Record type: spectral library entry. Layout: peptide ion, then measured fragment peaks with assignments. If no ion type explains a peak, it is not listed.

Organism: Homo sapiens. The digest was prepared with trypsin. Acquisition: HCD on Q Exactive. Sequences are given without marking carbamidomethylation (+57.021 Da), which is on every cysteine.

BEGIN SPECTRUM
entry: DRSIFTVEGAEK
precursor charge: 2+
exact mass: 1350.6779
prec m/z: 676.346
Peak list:
101.071/35 <int. GA-CO>
102.055/135 <imm E>
129.066/34 <int. GA>
129.102/333 <y1-H2O>
130.086/177 <y1-NH3>
147.112/329 <y1>
255.108/58 <b2-NH3>
258.144/222 <y2-H2O>
272.135/41 <b2>
276.155/165 <y2>
347.191/74 <y3>
401.215/46 <b7-H2O 2+>
404.213/250 <y4>
472.250/33 <b4>
474.743/38 <b8 2+>
503.251/52 <b9 2+>
533.255/133 <y5>
618.831/385 <y11 2+>
632.320/44 <y6>
667.341/155 <prec-H2O 2+>
720.366/144 <b6>
733.370/65 <y7>
791.438/76 <a7>
819.432/200 <b7>
880.439/88 <y8>
920.481/77 <a8>
948.476/290 <b8>
993.524/43 <y9>
1005.497/231 <b9>
1048.539/195 <a10>
1062.534/849 <y10-H2O>
1063.536/999 <y10-NH3>
1076.535/300 <b10>
1080.553/73 <y10>
1177.582/139 <a11>
1205.576/328 <b11>
END SPECTRUM
Confidence: 99%

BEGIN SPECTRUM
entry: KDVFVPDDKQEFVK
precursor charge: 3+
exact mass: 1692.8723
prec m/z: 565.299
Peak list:
101.071/82 <imm Q>
101.108/56 <a1>
120.081/646 <imm F>
129.102/999 <y1-H2O>
130.086/330 <y1-NH3>
147.113/418 <y1>
187.108/118 <int. DV-CO>
213.087/111 <int. PD>
215.102/250 <int. DV>
219.149/408 <int. VF-CO>
226.118/185 <b2-H2O>
227.102/133 <b2-NH3>
244.129/265 <b2>
246.181/124 <y2>
247.144/308 <int. VF>
325.187/72 <b3-H2O>
326.171/84 <b3-NH3>
328.113/107 <int. PDD>
343.197/226 <b3>
362.170/377 <int. DVF>
389.726/98 <y6 2+>
393.249/91 <y3>
405.176/62 <int. QEF>
447.239/272 <y7 2+>
456.208/131 <int. PDDK>
461.239/54 <int. DVFV>
462.270/55 <a4>
472.255/48 <b4-H2O>
473.238/148 <b4-NH3>
490.265/270 <b4>
522.291/118 <y4>
553.279/558 <y9 2+>
559.623/66 <prec-NH3 3+>
561.338/161 <a5>
572.306/78 <b5-NH3>
584.266/66 <int. PDDKQ>
589.333/427 <b5>
602.813/88 <y10 2+>
632.339/88 <y5-H2O>
633.323/112 <y5-NH3>
650.349/253 <y5>
713.308/141 <int. PDDKQE>
778.444/120 <y6>
801.412/79 <b7>
893.471/167 <y7>
1008.497/172 <y8>
1087.541/50 <y9-H2O>
1105.550/781 <y9>
1204.620/58 <y10>
END SPECTRUM
Confidence: 99%

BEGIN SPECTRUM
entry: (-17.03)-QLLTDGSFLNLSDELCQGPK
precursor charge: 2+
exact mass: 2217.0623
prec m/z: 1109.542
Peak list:
102.055/36 <imm E>
120.081/134 <imm F>
129.102/118 <y1-H2O>
147.113/46 <y1>
197.128/59 <a2>
215.138/35 <int. LT>
217.081/59 <int. TD>
226.155/34 <y2-H2O>
244.166/96 <y2>
274.102/121 <int. TDG>
301.186/274 <y3>
312.155/51 <int. LTD-H2O>
330.165/37 <int. LTD>
338.207/235 <b3>
361.134/38 <int. TDGS>
387.188/41 <int. LTDG>
421.244/183 <b4-H2O>
429.245/199 <y4>
439.255/358 <b4>
536.271/166 <b5-H2O>
554.281/169 <b5>
589.276/353 <y5>
593.290/118 <b6-H2O>
611.303/253 <b6>
680.324/375 <b7-H2O>
698.334/138 <b7>
702.360/185 <y6>
827.394/182 <b8-H2O>
831.400/184 <y7>
928.410/42 <y8-H2O>
946.429/339 <y8>
1015.456/38 <y9-H2O>
1033.459/999 <y9>
1146.540/392 <y10>
1185.611/157 <b11>
1243.562/204 <y11-NH3>
1260.587/904 <y11>
1356.647/46 <y12-NH3>
1373.671/482 <y12>
1503.719/43 <y13-NH3>
1520.740/327 <y13>
1607.764/110 <y14>
1664.783/88 <y15>
END SPECTRUM
Confidence: 99%

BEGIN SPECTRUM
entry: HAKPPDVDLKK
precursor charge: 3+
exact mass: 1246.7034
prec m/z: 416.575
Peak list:
110.071/445 <imm H>
129.102/999 <y1-H2O>
130.086/289 <y1-NH3>
147.113/247 <y1>
181.108/95 <a2>
200.139/29 <int. AK>
209.103/247 <b2>
217.629/90 <b4 2+>
242.186/70 <int. LK>
257.196/37 <y2-H2O>
275.208/62 <y2>
310.139/57 <int. PPD>
314.664/18 <b6-H2O 2+>
319.188/37 <b3-H2O>
323.669/218 <b6 2+>
330.130/37 <int. DVD>
337.198/52 <b3>
373.203/54 <b7 2+>
388.290/76 <y3>
410.570/39 <prec-H2O 3+>
421.710/19 <b8-H2O 2+>
427.181/40 <int. PDVD>
430.716/303 <b8 2+>
456.264/80 <y8 2+>
487.259/19 <b9 2+>
503.318/43 <y4>
524.235/112 <int. PPDVD>
551.305/18 <b10 2+>
602.385/60 <y5>
637.319/39 <int. PPDVDL>
646.327/18 <b6>
717.410/38 <y6>
814.464/66 <y7>
860.424/50 <b8>
911.521/73 <y8>
973.510/19 <b9>
END SPECTRUM
Confidence: 99%

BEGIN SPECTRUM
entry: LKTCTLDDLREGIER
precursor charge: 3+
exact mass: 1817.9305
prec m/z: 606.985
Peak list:
102.055/23 <imm E>
133.043/18 <imm C(cam)>
175.119/140 <y1>
187.144/17 <int. TL-CO>
215.139/28 <int. TL>
225.160/26 <b2-NH3>
242.186/111 <b2>
262.085/38 <int. TC>
343.234/23 <b3>
363.132/16 <int. TCT>
436.750/536 <y7 2+>
474.267/35 <y4>
494.264/125 <y8 2+>
551.779/26 <y9 2+>
569.289/122 <y14 3+>
600.979/52 <prec-H2O 3+>
603.307/27 <y5>
658.843/99 <y11 2+>
730.344/20 <y12-NH3 2+>
738.858/203 <y12 2+>
742.382/16 <y6-NH3>
780.376/109 <y13-H2O 2+>
789.381/999 <y13 2+>
853.429/52 <y14 2+>
872.494/22 <y7>
929.438/18 <b8-H2O>
947.449/41 <b8>
1085.519/20 <y9-NH3>
1299.647/18 <y11-NH3>
END SPECTRUM
Confidence: 99%